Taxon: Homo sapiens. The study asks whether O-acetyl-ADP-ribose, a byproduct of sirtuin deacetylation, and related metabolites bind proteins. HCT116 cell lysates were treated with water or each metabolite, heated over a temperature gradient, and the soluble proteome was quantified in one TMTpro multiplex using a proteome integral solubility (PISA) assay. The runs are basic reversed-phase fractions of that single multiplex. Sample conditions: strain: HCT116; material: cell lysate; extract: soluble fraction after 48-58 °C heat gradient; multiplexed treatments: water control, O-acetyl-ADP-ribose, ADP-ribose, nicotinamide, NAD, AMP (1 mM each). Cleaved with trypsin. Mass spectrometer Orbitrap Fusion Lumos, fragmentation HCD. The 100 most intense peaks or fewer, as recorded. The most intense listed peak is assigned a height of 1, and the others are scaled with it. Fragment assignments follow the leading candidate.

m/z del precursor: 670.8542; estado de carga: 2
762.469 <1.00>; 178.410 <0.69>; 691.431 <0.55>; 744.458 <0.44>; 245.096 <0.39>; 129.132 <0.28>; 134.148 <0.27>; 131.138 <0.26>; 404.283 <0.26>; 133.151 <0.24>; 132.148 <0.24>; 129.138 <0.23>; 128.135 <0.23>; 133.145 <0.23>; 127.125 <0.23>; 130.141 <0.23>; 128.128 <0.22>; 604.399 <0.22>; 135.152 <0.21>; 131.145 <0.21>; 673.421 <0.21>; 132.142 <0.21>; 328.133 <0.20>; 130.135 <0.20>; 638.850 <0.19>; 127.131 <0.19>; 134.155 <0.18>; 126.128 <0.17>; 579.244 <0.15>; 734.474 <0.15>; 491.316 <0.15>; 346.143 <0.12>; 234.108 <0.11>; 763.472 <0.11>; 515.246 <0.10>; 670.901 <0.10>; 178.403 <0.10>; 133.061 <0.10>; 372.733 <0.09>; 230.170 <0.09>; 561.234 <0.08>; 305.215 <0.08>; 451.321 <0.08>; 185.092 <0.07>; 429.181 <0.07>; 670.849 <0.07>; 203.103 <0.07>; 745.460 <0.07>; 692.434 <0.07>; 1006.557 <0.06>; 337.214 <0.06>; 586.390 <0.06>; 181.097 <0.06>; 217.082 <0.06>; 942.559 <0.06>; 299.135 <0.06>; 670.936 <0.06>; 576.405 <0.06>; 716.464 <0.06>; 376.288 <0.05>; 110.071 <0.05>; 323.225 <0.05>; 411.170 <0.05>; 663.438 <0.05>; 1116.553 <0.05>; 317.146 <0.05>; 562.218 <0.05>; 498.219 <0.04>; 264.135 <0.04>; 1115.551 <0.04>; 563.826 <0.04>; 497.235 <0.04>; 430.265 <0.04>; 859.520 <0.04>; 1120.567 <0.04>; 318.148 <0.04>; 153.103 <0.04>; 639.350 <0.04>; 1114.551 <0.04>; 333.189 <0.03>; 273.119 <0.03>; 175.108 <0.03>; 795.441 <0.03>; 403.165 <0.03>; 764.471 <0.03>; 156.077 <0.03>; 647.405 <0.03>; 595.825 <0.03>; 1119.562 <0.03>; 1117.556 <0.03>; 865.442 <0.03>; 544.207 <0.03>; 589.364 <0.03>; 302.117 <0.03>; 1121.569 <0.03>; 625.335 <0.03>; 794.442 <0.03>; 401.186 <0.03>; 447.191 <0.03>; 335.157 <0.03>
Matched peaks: y2 = 234.108, y3 = 335.157, y5 = 579.244, b1 = 404.283, b2 = 491.316, b3 = 604.399, b4 = 691.431, b5 = 762.469, b6 = 859.520, b7 = 1006.557, y2-NH3 = 217.082, y3-H2O = 317.146, y5-CH4SO = 515.246, y5-H2O = 561.234, y5-NH3 = 562.218, b3-H2O = 586.390, b4-H2O = 673.421, b5-H2O = 744.458, b7-CH4SO = 942.559, a1 = 376.288, a3 = 576.405, a4 = 663.438, a5 = 734.474, int. TT-CO = 175.108, int. TT-H2O = 185.092, int. TT = 203.103, int. PM(+15.99) = 245.096, int. PM(+15.99)T-H2O = 328.133, int. PM(+15.99)T = 346.143, int. SAPM(+15.99) = 403.165, int. PM(+15.99)TT = 447.191, intact tag = 305.215, reporter = 126.128, reporter = 127.125, reporter = 127.131, reporter = 128.128, reporter = 128.135, reporter = 129.132, reporter = 129.138, reporter = 130.135, reporter = 130.141, reporter = 131.138, reporter = 131.145, reporter = 132.142, reporter = 132.148, reporter = 133.145, reporter = 133.151, reporter = 134.148, reporter = 134.155, reporter = 135.152, b4 iso1 = 692.434, b5-H2O iso1 = 745.460, b5 iso1 = 763.472, b5 iso2 = 764.471
Candidate sequences:
1. (+304.21)-VSLSAPM(+15.99)TTN (0.99)
Elemental formula: C50[13C]7H98N12[15N]2O20S | Error: -3.0 ppm | Intensity explained: 76% | Backbone bonds with an ion: 8 of 9 | Organism: Homo sapiens